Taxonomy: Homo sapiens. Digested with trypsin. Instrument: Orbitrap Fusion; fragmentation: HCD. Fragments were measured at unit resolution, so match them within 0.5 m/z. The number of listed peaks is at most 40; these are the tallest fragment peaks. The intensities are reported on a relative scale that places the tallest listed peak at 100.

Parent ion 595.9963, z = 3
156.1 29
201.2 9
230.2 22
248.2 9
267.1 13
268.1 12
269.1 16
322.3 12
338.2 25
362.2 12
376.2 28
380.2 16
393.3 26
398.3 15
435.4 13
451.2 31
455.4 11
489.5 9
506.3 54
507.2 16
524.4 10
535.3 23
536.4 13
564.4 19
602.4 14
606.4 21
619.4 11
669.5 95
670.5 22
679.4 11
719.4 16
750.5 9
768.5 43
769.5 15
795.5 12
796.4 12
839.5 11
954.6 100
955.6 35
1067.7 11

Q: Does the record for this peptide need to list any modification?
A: Yes. Modification list: a TMT 6/10/11-plex tag on the N-terminus.

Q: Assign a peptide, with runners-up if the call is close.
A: [TMT6plex]-YIYVADILAHEIH
Estimated probability: 0.99

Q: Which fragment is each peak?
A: 156.1 (y1); 269.1 (y2); 380.2 (y3-18); 393.3 (b1); 398.3 (y3); 506.3 (b2); 507.2 (b2 isotope); 535.3 (y4); 606.4 (y5); 669.5 (b3); 670.5 (b3 isotope); 719.4 (y6); 750.5 (b4-18 or b11-18^2+); 768.5 (b4); 769.5 (b4 isotope); 839.5 (b5); 954.6 (b6); 955.6 (b6 isotope); 1067.7 (b7)

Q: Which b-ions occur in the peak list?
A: b1, b2, b3, b4, b5, b6 and b7.